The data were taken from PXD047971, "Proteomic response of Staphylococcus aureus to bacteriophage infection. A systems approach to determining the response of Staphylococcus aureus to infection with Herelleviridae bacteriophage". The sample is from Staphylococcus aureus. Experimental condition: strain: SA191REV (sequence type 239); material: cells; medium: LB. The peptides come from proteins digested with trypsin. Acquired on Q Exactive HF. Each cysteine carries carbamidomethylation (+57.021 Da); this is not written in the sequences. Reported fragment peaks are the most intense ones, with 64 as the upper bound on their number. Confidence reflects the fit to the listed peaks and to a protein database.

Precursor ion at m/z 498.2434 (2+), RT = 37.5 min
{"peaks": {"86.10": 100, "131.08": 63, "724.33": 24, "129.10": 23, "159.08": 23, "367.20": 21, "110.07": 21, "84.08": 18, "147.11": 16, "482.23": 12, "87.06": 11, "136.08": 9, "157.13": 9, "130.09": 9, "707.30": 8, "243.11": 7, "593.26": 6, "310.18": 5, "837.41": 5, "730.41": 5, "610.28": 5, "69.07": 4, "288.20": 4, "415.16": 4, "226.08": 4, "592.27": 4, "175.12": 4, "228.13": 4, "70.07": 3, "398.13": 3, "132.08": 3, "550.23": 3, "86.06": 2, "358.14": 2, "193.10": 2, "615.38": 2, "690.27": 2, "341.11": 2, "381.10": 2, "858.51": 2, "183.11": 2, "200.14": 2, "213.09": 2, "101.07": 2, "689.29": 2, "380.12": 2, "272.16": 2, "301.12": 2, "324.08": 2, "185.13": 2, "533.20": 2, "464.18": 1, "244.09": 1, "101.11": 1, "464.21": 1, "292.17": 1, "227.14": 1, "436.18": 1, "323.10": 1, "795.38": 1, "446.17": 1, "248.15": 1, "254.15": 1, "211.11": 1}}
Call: SAINQDGYK
Reliability: 99%
Calculated mass: 994.4720 Da | Precursor mass error: +0.3 ppm | Explained intensity: 82% | Protein match: Cold shock protein CspA (cspA, Q7A2R8) | Protein positions: 31-39 | Neutral mass: 994.472 Da | Cleavage: one end was not made by the enzyme | Residues the ladder does not order: S1-A2
Annotation: immonium K-NH3 = 84.08; immonium L/I = 86.10; immonium N = 87.06; immonium Q = 101.07; immonium K = 101.11; y1-H2O = 129.10; y1-NH3 = 130.09; a2 = 131.08; immonium Y = 136.08; y1 = 147.11; int(AI-CO) = 157.13; b2 = 159.08; int(AI) = 185.13; int(IN-CO) = 200.14; int(IN) = 228.13; int(NQ) = 243.11; int(QD) = 244.09; b3-H2O = 254.15; b3 = 272.16; y2-H2O = 292.17; int(QDG) = 301.12; y2 = 310.18; int(NQD) = 358.14; y3 = 367.20; int(NQDG) = 415.16; y4 = 482.23; y5-H2O = 592.27; y5-NH3 = 593.26; y5 = 610.28; y6-NH3 = 707.30; y6 = 724.33; y7 = 837.41